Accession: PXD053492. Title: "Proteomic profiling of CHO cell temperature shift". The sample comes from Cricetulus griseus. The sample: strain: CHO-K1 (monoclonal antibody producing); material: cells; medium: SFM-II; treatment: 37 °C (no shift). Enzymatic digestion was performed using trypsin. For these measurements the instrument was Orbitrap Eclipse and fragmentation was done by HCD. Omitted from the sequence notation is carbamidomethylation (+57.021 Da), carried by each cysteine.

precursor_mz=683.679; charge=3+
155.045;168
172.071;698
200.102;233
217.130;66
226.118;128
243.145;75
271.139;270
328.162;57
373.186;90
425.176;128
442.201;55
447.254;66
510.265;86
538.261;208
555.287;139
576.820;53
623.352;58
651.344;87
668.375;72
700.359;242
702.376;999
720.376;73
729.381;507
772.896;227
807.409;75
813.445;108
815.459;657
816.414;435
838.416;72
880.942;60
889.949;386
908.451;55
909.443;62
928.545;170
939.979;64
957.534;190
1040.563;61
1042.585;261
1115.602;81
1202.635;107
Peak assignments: 957.534: y9, 1115.602: y11 +GT, 1202.635: y12 +S, 729.381: y15²⁺ +PSA, 772.896: y16²⁺ +S, 816.414: y17²⁺ +S, 889.949: y18²⁺ +F, 172.071: b2 +GN, 271.139: b3 +V, 1040.563: y10-H2O, 720.376: y15-H2O²⁺, 807.409: y17-H2O²⁺, 880.942: y18-H2O²⁺, 155.045: b2-NH3, 243.145: a3
Peptide matches:
- GNVFSSPSASGTPNKETAGLK (confidence 0.90)
Modifications: none
Molecular formula: C87H141N25O32
Bonds covered: 8 of 20
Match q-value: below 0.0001